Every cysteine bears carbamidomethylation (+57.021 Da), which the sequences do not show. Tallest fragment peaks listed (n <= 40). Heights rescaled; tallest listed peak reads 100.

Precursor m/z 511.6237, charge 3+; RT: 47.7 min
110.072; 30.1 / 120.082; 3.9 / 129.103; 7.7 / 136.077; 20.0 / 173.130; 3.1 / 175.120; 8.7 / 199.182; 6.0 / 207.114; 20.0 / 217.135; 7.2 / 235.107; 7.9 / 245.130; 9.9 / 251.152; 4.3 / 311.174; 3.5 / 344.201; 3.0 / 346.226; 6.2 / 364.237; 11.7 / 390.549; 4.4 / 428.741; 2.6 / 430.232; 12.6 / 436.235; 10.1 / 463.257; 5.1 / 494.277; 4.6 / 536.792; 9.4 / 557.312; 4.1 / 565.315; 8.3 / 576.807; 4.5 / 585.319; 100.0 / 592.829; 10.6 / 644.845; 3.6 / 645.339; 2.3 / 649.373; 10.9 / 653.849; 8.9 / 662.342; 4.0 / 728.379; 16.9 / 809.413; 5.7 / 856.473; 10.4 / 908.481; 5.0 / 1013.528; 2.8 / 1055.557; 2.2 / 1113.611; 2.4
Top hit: LLHPFVFGQYRR - 0.99
Calculated monoisotopic mass: 1531.8412 Da; Precursor mass error: +5.3 ppm; Observed mass: 1531.849 Da
Peaks accounted for: 585.319 -> y9++, 110.072 -> imm(H), 136.077 -> imm(Y), 364.237 -> b3, 436.235 -> y10+++, 245.130 -> internal-PF, 536.792 -> y8++, 653.849 -> y10++, 175.120 -> y1, 217.135 -> internal-PF-CO, 346.226 -> b3-H2O, 199.182 -> a2, 809.413 -> y6-NH3, 463.257 -> y7++, 908.481 -> y7-NH3, 576.807 -> y9-NH3++, 390.549 -> y9+++, 251.152 -> internal-LH, 662.342 -> y5-NH3, 120.082 -> imm(F), 344.201 -> internal-PFV, 645.339 -> y10-NH3++, 1055.557 -> y8-NH3

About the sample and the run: Origin (species): Homo sapiens. Digestion enzyme: trypsin. Tandem mass spectra were obtained by HCD.